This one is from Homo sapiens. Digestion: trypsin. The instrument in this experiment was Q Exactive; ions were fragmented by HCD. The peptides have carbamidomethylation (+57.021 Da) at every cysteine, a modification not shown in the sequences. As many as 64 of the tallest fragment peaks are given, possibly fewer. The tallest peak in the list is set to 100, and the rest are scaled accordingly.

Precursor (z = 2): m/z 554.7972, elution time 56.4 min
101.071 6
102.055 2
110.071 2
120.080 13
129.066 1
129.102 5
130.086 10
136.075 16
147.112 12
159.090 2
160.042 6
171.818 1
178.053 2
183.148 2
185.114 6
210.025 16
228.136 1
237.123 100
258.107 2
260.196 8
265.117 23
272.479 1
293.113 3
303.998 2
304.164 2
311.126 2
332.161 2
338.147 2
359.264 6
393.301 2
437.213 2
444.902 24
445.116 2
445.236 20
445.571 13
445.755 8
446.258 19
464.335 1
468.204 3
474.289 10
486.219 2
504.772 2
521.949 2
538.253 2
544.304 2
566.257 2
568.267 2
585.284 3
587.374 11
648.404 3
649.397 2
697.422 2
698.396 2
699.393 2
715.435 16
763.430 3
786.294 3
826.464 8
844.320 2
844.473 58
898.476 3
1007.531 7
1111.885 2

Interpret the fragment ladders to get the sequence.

The precursor is at m/z 554.7972, its charge is 2+, and its neutral mass is 1107.580 Da.

y-ion series, C-terminus onward, starting at 19.018 (water plus a proton):
y1 147.112: +128.094 = K
y2 260.196: +113.084 = L/I
y3 359.264: +99.068 = V
y4 474.289: +115.025 = D
y5 587.374: +113.085 = L/I
y6 715.435: +128.061 = Q
y7 844.473: +129.038 = E
y8 1007.531: +163.058 = Y
From the last y ion to the intact peptide (MH+): 101.06 = T

The match is TYEQLDVLK (calculated mass 1107.581 Da). The steps do not tell L from I, so the letters chosen there are not shown by the ladders.

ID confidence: confident, 99%
Fragment assignments: 101.07 -> imm. Q, 102.06 -> imm. E, 129.10 -> y1-H2O+, 130.09 -> y1-NH3+, 136.08 -> imm. Y, 147.11 -> y1+, 237.12 -> a2+, 258.11 -> internal-EQ, 260.20 -> y2+, 265.12 -> b2+, 293.11 -> internal-YE, 359.26 -> y3+, 474.29 -> y4+, 486.22 -> internal-EQLD, 587.37 -> y5+, 697.42 -> y6-H2O+, 715.44 -> y6+, 826.46 -> y7-H2O+, 844.47 -> y7+, 1007.53 -> y8+